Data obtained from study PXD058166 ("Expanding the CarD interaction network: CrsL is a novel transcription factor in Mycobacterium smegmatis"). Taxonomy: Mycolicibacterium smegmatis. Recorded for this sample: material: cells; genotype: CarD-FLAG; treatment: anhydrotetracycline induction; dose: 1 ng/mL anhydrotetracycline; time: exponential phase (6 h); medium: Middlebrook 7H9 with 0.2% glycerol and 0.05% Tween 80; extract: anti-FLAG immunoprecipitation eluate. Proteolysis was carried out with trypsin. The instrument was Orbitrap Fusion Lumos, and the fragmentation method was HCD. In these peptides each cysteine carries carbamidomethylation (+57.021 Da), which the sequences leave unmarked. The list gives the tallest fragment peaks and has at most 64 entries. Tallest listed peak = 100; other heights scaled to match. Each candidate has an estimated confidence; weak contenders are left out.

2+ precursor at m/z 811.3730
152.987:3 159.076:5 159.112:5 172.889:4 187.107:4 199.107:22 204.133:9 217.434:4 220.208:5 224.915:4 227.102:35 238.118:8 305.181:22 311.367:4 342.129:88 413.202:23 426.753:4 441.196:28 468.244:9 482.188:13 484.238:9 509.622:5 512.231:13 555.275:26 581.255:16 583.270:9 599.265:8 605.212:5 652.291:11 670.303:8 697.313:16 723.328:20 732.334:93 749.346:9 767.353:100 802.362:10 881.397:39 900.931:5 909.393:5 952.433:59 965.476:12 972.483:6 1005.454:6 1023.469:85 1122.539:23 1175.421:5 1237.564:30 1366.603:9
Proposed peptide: GTPEDVAANPDSYTGK (0.99)
Molecular formula: C68H104N18O28; Precursor mass error: +2.9 ppm; Bonds covered: 13 of 15; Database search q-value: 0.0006; From protein: UvrABC system protein A (uvrA, A0QYW4); Protein positions: 929-944; Organism: Mycolicibacterium smegmatis; Observed mass: 1620.731 Da; Specificity: one end was not made by the enzyme; Order not fixed by the main ion series: G1-T2, G15-K16
Marked peaks:
159.076  b2+
187.107  y2-NH3+
199.107  internal-TP
204.133  y2+
227.102  internal-PE
238.118  b3-H2O+
305.181  y3+
342.129  internal-PED
441.196  internal-PEDV
468.244  y4+
482.188  b5-H2O+
512.231  internal-PEDVA
555.275  y5+
581.255  b6-H2O+
583.270  internal-PEDVAA
599.265  b6+
652.291  b7-H2O+
670.303  b7+
723.328  b8-H2O+
732.334  y14++
749.346  y7-H2O+
767.353  y7+
802.362  precursor-H2O++
881.397  y8+
952.433  b10+
1005.454  y10-H2O+
1023.469  y10+
1122.539  y11+
1237.564  y12+
1366.603  y13+